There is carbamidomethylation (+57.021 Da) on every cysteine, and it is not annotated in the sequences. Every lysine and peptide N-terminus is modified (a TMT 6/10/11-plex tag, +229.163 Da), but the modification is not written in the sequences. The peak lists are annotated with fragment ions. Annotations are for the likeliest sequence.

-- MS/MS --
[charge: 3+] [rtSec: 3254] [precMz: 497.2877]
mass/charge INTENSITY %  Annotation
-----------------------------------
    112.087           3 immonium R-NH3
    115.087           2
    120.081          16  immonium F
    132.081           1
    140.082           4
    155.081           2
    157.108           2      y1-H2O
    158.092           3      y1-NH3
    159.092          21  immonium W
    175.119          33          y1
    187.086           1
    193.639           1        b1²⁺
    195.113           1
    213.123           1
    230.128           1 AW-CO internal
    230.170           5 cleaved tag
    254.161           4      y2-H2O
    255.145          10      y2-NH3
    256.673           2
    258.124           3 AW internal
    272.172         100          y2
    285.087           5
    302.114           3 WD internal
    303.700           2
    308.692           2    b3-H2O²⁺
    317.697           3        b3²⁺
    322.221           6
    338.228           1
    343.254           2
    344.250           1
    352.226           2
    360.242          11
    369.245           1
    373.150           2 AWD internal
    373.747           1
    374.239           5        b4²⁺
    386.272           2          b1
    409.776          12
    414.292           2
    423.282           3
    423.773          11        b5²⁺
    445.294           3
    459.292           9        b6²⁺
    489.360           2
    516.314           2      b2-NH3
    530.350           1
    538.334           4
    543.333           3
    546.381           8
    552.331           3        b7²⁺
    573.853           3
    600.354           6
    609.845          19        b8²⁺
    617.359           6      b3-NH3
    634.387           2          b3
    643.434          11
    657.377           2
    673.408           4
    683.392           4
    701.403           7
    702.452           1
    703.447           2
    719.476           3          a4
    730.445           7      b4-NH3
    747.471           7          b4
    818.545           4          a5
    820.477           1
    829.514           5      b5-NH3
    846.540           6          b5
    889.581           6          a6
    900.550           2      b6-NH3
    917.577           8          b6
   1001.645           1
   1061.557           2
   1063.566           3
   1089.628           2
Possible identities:
  RFTLVAWDPR: secure, 99%
Chemical formula: C67[13C]4H109N18[15N]O16 | Precursor error: +0.6 ppm | Intensity explained: 70% | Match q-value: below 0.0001 | Organism: Mus musculus | Residues the ladder does not order: F2-T3

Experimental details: This one is from Mus musculus. The sample: strain: C57BL/6N; sex: male and female mixed in TMT set. The enzyme used for digestion was trypsin. Acquired on Orbitrap Exploris 240 with HCD.